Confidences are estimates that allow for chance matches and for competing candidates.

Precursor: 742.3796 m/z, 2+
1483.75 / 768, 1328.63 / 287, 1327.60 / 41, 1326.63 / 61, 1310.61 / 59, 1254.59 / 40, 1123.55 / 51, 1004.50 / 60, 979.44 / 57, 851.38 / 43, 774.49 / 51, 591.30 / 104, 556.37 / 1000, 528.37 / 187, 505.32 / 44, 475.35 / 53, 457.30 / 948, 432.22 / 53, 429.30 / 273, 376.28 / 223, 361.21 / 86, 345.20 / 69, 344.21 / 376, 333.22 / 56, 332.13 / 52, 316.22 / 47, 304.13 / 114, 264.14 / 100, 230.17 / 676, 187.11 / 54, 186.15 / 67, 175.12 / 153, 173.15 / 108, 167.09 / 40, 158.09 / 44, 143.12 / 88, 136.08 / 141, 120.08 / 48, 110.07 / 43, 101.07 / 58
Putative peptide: [+229.1629]-MTEMEQEK[+229.1629]
Certainty: 90%
PTMs: a TMT 6/10/11-plex tag on the N-terminus and a TMT 6/10/11-plex tag on K8 | Formula: C56[13C]8H108N12[15N]2O21S2 | Mass error: -1.2 ppm | Matched intensity: 33% | Backbone bonds with an ion: 5 of 7 | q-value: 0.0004 | Protein's organism: Cupriavidus necator
Peak labels:
1483.75 / 768 <precursor>, 1328.63 / 287 <n/a>, 1327.60 / 41 <n/a>, 1326.63 / 61 <n/a>, 1310.61 / 59 <n/a>, 1254.59 / 40 <n/a>, 1123.55 / 51 <y7>, 1004.50 / 60 <y6-H2O>, 979.44 / 57 <b6>, 851.38 / 43 <b5>, 774.49 / 51 <n/a>, 591.30 / 104 <b3>, 556.37 / 1000 <n/a>, 528.37 / 187 <n/a>, 505.32 / 44 <y2>, 475.35 / 53 <n/a>, 457.30 / 948 <n/a>, 432.22 / 53 <n/a>, 429.30 / 273 <n/a>, 376.28 / 223 <y1>, 361.21 / 86 <b1>, 345.20 / 69 <n/a>, 344.21 / 376 <n/a>, 333.22 / 56 <a1>, 332.13 / 52 <n/a>, 316.22 / 47 <n/a>, 304.13 / 114 <n/a>, 264.14 / 100 <n/a>, 230.17 / 676 <intact tag>, 187.11 / 54 <n/a>, 186.15 / 67 <n/a>, 175.12 / 153 <n/a>, 173.15 / 108 <n/a>, 167.09 / 40 <n/a>, 158.09 / 44 <n/a>, 143.12 / 88 <n/a>, 136.08 / 141 <n/a>, 120.08 / 48 <n/a>, 110.07 / 43 <n/a>, 101.07 / 58 <imm Q>

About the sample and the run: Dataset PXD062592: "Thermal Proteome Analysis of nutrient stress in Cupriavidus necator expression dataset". The sample material stems from Cupriavidus necator H16. The proteins were cleaved with trypsin. Instrument: Q Exactive. Fragment m/z values are singly charged equivalents where a charge could be assigned, and as recorded otherwise.